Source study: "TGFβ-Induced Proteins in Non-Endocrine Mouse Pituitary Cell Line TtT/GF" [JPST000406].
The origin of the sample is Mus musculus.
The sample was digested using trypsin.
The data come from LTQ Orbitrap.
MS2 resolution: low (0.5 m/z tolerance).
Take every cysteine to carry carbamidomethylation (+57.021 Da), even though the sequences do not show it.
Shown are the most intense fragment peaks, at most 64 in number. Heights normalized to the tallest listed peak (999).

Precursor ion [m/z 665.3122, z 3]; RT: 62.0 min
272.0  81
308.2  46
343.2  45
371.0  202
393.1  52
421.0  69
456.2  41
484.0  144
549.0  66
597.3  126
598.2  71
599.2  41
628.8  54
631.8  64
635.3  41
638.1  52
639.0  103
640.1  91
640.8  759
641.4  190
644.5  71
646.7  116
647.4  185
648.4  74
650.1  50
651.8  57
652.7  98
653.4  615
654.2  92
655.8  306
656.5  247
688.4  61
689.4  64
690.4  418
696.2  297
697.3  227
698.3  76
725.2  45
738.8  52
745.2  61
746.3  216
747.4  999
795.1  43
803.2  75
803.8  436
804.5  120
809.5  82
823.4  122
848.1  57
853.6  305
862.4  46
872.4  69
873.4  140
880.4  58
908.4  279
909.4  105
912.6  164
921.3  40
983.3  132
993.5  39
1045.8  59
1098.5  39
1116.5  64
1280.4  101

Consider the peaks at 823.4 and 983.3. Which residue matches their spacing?
Peak-to-peak difference 159.9; matches cysteine (C) with carbamidomethylation, residue mass 160.0.

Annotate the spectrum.
635.3: y5; 823.4: y7; 983.3: y8; 549.0: y9 2+; 1280.4: y11; 640.8: y11 2+; 690.4: y12 2+; 747.4: y13 2+; 803.8: y14 2+; 853.6: y15 2+; 921.3: b16 2+; 272.0: b2-NH3; 371.0: b3-NH3; 597.3: b5-H2O; 696.2: b6-H2O; 880.4: b8-H2O; 993.5: b9-H2O; 912.6: b16-H2O 2+

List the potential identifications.
* QCVINVPSLCGMDHTEK(+6) (confidence 0.99)

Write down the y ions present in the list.
y5, y7, y8, y9, y11, y12, y13, y14 and y15.

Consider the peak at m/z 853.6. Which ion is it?
The ion y15 2+ gives the peak at m/z 853.6; it corresponds to the last 15 residues (VINVPSLCGMDHTEK), charge 2+.

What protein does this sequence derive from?
Protein kinase C (Prkca, Q4VA93), residues 142 to 158.

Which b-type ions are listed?
b16.